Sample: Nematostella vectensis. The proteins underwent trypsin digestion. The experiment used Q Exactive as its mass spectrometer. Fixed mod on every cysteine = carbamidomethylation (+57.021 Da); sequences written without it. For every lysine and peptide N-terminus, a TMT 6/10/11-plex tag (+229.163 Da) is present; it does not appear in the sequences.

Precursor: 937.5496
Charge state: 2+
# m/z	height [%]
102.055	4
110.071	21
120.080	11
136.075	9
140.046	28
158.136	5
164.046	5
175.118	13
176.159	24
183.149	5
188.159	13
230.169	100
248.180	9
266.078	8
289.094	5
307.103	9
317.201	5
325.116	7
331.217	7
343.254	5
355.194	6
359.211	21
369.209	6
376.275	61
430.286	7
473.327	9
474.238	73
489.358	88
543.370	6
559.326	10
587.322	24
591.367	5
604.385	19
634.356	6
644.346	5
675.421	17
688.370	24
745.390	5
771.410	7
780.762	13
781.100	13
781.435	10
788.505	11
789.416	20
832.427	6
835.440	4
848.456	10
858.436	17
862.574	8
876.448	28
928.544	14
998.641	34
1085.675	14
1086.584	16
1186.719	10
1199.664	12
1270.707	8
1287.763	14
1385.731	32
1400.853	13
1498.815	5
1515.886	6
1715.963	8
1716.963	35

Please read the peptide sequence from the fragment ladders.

Precursor record: m/z 937.5496 | charge 2+ | neutral mass 1873.085 Da.

From a start of water plus a proton (19.018), the y ions read from the C-terminal end:
y1 376.275: +357.257 = K(+229.16)
y2 489.358: +113.083 = L/I
y3 604.385: +115.027 = D
y4 675.421: +71.036 = A
y5 788.505: +113.084 = L/I
y7 998.641: +210.136 = a gap consistent with L/I + P
y8 1085.675: +87.034 = S
y9 1186.719: +101.044 = T
y10 1287.763: +101.044 = T
y11 1400.853: +113.090 = L/I
y12 1515.886: +115.033 = D
Remaining mass between the last y ion and MH+: 358.21 = E with the terminal +229.16

Beginning at a proton (1.007), read the b ions from the N-terminus:
b1 359.211: +358.204 = E with the terminal +229.16
b2 474.238: +115.027 = D
b3 587.322: +113.084 = L/I
b4 688.370: +101.048 = T
b5 789.416: +101.046 = T
b6 876.448: +87.032 = S
b8 1086.584: +210.136 = a gap consistent with L/I + P
b9 1199.664: +113.080 = L/I
b10 1270.707: +71.043 = A
b11 1385.731: +115.024 = D
b12 1498.815: +113.084 = L/I
Spacing between the final b ion and MH+ minus water: 357.27 = K(+229.16)

Putting the steps together: EDLTTS<210.136>LADLK. This is not a full sequence. L is written for L/I.

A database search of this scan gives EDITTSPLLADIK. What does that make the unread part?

The gap of 210.136 is PL, calculated 210.137.
Total: 1873.081 Da calculated, 1873.085 Da from the precursor.

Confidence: 99%
Explained peaks: 102.055 imm. E | 230.169 cleaved tag | 331.217 a1 | 359.211 b1 | 376.275 y1 | 474.238 b2 | 489.358 y2 | 559.326 a3 | 587.322 b3 | 604.385 y3 | 675.421 y4 | 688.370 b4 | 771.410 b5-H2O | 788.505 y5 | 789.416 b5 | 848.456 a6 | 858.436 b6-H2O | 876.448 b6 | 928.544 parent-H2O 2+ | 998.641 y7 | 1085.675 y8 | 1086.584 b8 | 1186.719 y9 | 1199.664 b9 | 1270.707 b10 | 1287.763 y10 | 1385.731 b11 | 1400.853 y11 | 1498.815 b12 | 1515.886 y12